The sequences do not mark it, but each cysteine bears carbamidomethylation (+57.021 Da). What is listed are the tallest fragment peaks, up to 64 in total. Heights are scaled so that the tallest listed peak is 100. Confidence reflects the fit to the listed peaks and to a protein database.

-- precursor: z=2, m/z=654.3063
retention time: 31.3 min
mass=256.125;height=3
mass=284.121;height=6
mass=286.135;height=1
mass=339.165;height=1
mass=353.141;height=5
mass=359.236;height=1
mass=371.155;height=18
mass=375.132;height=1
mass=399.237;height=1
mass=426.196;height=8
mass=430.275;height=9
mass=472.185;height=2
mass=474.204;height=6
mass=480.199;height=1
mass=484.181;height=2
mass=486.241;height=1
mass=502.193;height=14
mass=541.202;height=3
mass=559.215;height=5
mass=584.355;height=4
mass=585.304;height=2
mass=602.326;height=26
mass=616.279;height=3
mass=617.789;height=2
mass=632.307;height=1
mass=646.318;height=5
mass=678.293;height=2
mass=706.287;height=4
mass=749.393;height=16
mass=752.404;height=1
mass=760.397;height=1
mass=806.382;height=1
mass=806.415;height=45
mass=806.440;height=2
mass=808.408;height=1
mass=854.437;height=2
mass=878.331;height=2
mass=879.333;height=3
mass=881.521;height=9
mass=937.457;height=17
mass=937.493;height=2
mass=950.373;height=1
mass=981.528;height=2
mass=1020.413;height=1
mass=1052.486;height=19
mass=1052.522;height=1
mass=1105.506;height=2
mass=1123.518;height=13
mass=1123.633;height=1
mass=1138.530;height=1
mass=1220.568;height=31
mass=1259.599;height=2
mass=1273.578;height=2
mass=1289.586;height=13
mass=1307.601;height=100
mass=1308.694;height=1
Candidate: SPADMGFGDAAIR
Estimated probability: 99%
Chemical formula: C55H86N16O19S | Theoretical neutral mass: 1306.5976 Da | Share of listed intensity explained: 83% | From protein: TonB1 protein (tonB1, A0A0H3C912) | Location: 199-211 | Species: Caulobacter vibrioides | Neutral mass: 1306.598 Da | Termini: one end was not made by the enzyme
Interpreted peaks: 1307.601 [prec+]; 806.415 [y8+]; 1220.568 [y12+]; 602.326 [y6+]; 1052.486 [y10+]; 371.155 [b4+]; 937.457 [y9+]; 749.393 [y7+]; 502.193 [b5+]; 1123.518 [y11+]; 430.275 [y4+]; 474.204 [a5+]; 284.121 [int PAD]; 559.215 [b6+]; 353.141 [b4-H2O+]; 706.287 [b7+]; 256.125 [b3+]; 541.202 [b6-H2O+]; 484.181 [b5-H2O+]; 878.331 [b9+]; 678.293 [a7+]; 585.304 [y6-NH3+]; 1105.506 [y11-H2O+]; 472.185 [int PADMG]; 359.236 [y3+]; 1020.413 [b11+]; 375.132 [int ADMG]

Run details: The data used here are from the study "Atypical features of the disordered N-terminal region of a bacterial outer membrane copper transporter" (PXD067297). Source organism: Caulobacter vibrioides NA1000. Experimental condition: strain: NA1000; medium: PYE. Digested with trypsin. Spectra were acquired on timsTOF Pro.